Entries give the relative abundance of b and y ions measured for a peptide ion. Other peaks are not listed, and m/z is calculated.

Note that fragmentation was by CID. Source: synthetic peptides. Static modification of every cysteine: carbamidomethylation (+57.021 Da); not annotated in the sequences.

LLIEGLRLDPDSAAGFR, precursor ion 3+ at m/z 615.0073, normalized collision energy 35
227.18 Th / 8 b2
340.26 Th / 3 b3
379.21 Th / 3 y3
398.26 Th / 2 b7++
410.70 Th / 17 y8++
450.25 Th / 5 y4
468.21 Th / 2 y9++
469.30 Th / 4 b4
512.31 Th / 10 b9++
521.28 Th / 3 y5
524.76 Th / 1 y10++
526.32 Th / 1 b5
602.81 Th / 5 y11++
608.32 Th / 3 y6
639.41 Th / 2 b6
659.35 Th / 3 y12++
661.87 Th / 2 b12++
687.86 Th / 15 y13++
697.39 Th / 2 b13++
723.34 Th / 2 y7
732.91 Th / 2 b14++
752.38 Th / 24 y14++
761.42 Th / 1 b15++
795.51 Th / 2 b7
808.92 Th / 100 y15++
820.39 Th / 12 y8
865.47 Th / 3 y16++
1023.62 Th / 6 b9

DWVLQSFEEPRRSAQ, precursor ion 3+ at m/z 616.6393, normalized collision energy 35
302.11 Th / 20 b2
357.70 Th / 2 y6++
401.18 Th / 14 b3
422.23 Th / 3 y7++
486.75 Th / 3 y8++
514.27 Th / 6 b4
560.28 Th / 6 y9++
603.80 Th / 18 y10++
642.32 Th / 2 b5
667.83 Th / 22 y11++
724.37 Th / 100 y12++
729.36 Th / 1 b6
773.90 Th / 55 y13++
851.42 Th / 2 b14++

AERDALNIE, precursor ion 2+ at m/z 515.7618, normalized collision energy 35
148.06 Th / 7 y1
201.09 Th / 6 b2
261.14 Th / 36 y2
272.13 Th / 2 b5++
357.19 Th / 4 b3
375.19 Th / 14 y3
385.69 Th / 18 b7++
415.72 Th / 3 y7++
442.24 Th / 100 b8++
472.22 Th / 17 b4
480.24 Th / 41 y8++
488.27 Th / 7 y4
543.25 Th / 6 b5
559.31 Th / 2 y5
656.34 Th / 28 b6
674.34 Th / 2 y6
770.38 Th / 78 b7
830.44 Th / 4 y7
883.46 Th / 54 b8

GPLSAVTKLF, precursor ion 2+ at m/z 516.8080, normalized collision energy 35
155.08 Th / 3 b2
166.09 Th / 22 y1
268.17 Th / 10 b3
279.17 Th / 25 y2
304.19 Th / 1 y5++
339.71 Th / 1 y6++
355.20 Th / 9 b4
377.73 Th / 8 b8++
383.23 Th / 1 y7++
407.27 Th / 15 y3
426.23 Th / 20 b5
434.27 Th / 39 b9++
439.77 Th / 4 y8++
488.30 Th / 14 y9++
508.31 Th / 47 y4
525.30 Th / 8 b6
607.38 Th / 45 y5
626.35 Th / 12 b7
678.42 Th / 27 y6
754.45 Th / 43 b8
765.45 Th / 40 y7
867.53 Th / 100 b9
878.53 Th / 6 y8

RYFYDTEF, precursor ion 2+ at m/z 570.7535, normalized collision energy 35
166.09 Th / 10 y1
295.13 Th / 5 y2
320.17 Th / 1 b2
396.18 Th / 4 y3
423.69 Th / 3 b6++
467.24 Th / 6 b3
488.21 Th / 20 b7++
511.20 Th / 10 y4
630.30 Th / 8 b4
674.27 Th / 3 y5
745.33 Th / 10 b5
821.34 Th / 1 y6
846.38 Th / 18 b6
975.42 Th / 100 b7

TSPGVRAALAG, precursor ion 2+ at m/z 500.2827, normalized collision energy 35
189.09 Th / 2 b2
406.24 Th / 100 y9++
427.25 Th / 3 b9++
449.76 Th / 2 y10++
462.77 Th / 12 b10++
558.34 Th / 2 y6
714.43 Th / 1 y8
740.40 Th / 3 b8
811.48 Th / 10 y9
853.49 Th / 4 b9

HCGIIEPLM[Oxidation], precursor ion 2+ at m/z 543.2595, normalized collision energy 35
166.05 Th / 9 y1
279.14 Th / 3 y2
376.19 Th / 99 y3
404.19 Th / 1 b7++
460.74 Th / 2 b8++
468.20 Th / 9 b4
505.23 Th / 24 y4
581.29 Th / 29 b5
618.32 Th / 4 y5
710.33 Th / 100 b6
807.38 Th / 1 b7
920.47 Th / 31 b8